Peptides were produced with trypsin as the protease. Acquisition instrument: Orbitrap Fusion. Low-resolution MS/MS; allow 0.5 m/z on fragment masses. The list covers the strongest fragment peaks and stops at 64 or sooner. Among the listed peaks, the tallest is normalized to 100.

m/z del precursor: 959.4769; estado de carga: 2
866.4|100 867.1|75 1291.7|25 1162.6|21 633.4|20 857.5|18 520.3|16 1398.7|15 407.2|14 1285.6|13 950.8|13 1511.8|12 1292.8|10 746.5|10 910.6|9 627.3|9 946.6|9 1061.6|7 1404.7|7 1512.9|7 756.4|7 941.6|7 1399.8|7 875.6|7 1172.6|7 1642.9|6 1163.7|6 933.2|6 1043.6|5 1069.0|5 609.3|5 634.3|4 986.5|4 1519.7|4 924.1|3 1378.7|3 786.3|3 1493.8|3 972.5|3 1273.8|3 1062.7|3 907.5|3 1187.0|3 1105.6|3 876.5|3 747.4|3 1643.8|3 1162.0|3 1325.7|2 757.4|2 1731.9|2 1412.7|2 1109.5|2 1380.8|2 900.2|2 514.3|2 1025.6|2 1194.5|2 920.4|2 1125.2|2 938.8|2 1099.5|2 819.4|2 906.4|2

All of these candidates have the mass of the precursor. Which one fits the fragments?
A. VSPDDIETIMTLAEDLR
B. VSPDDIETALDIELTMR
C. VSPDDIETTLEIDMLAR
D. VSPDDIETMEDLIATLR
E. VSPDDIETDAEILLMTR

Selected: E, VSPDDIETDAEILLMTR. How many b and y ions does each candidate match? 11 for A, 15 for B, 11 for C, 11 for D and 24 for E.

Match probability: 99%
Fragment matches:
y3 407.2
b5 514.3
y4 520.3
b6-H2O 609.3
b6 627.3
y5 633.4
y5 M+1 634.3
y6 746.5
y6 M+1 747.4
b7 756.4
b7 M+1 757.4
y7-H2O or b8 857.5
y15(2+) 866.4
y7 875.6
y7 M+1 876.5
y8 946.6
precursor-H2O(2+) 950.8
b9 972.5
b10-H2O 1025.6
y9 1061.6
y9 M+1 1062.7
y10 1162.6
y10 M+1 1163.7
b11 1172.6
y11-H2O 1273.8
b12 1285.6
y11 1291.7
y11 M+1 1292.8
b13-H2O 1380.8
b13 1398.7
b13 M+1 1399.8
y12 1404.7
b14-H2O 1493.8
b14 1511.8
b14 M+1 1512.9
b15 1642.9
b15 M+1 1643.8
y15 1731.9